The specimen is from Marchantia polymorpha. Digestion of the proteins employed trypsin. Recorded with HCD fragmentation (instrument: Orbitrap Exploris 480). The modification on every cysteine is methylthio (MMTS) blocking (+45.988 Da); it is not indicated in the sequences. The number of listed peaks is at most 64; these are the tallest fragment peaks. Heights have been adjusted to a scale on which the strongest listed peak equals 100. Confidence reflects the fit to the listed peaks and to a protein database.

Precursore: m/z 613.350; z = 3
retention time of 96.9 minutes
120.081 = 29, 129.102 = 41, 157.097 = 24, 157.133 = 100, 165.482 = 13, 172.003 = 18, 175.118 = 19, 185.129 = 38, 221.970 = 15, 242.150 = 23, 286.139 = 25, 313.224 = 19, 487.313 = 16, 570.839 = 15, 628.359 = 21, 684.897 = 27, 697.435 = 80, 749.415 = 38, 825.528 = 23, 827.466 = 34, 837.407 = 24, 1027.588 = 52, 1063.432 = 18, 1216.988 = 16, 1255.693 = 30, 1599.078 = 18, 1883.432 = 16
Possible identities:
1. ALGVELDLSDKPVGLGVR [0.99]
PTMs: none
Molecular formula: C81H140N22O26
Bonds covered: 10 of 17
Residues the ladder does not order: A1-L2, S9-D10, P12-V17
What each peak is:
157.13	a2
697.44	y7
1027.59	y10
129.10	int GV-CO
185.13	b2
749.42	y14²⁺
827.47	y16²⁺
1255.69	y12
684.90	y13²⁺
286.14	int GVE
157.10	int GV
825.53	y8
242.15	b3
628.36	y12²⁺
175.12	y1
570.84	y11²⁺